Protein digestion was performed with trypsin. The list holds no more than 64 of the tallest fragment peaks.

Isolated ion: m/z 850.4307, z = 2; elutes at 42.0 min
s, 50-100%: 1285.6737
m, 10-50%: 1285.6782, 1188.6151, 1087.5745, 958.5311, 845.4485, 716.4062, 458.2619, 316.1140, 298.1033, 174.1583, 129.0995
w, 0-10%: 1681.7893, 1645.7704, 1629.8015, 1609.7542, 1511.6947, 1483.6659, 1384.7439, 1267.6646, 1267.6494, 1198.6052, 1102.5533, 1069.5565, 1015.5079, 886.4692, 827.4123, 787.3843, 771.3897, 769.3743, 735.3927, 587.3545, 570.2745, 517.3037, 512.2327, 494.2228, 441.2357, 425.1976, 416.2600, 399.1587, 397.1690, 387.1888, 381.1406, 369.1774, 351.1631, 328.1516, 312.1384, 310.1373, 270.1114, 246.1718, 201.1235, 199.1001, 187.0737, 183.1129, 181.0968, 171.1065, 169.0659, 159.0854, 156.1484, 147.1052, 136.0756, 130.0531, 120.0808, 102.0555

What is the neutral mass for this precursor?
In daltons, 1698.847, from (m/z − 1.00728) × 2.

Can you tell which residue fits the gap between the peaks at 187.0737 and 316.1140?
The peaks are 129.0403 apart, matching glutamate (E) with residue mass 129.0426.

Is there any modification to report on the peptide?
None.

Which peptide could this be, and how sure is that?
1) EGEVPTELEQATGLAR - 99%

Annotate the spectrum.
ion	m/z
a1	102.0555
b2	187.0737
b3-H2O	298.1033
PTE-H2O internal	310.1373
b3	316.1140
PTE internal	328.1516
b4-H2O	397.1690
y4	416.2600
PTEL internal	441.2357
b5-H2O	494.2228
b5	512.2327
y5	517.3037
PTELE internal	570.2745
y7	716.4062
y8	845.4485
y9	958.5311
y10-H2O	1069.5565
y10	1087.5745
y11	1188.6151
y12-H2O	1267.6646
y12	1285.6737
y13	1384.7439

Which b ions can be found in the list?
b2, b3 and b5.

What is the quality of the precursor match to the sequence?
Referenced to the computed m/z of 850.4285, the error is +2.6 ppm.

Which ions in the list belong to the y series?
y4, y5, y7, y8, y9, y10, y11, y12 and y13.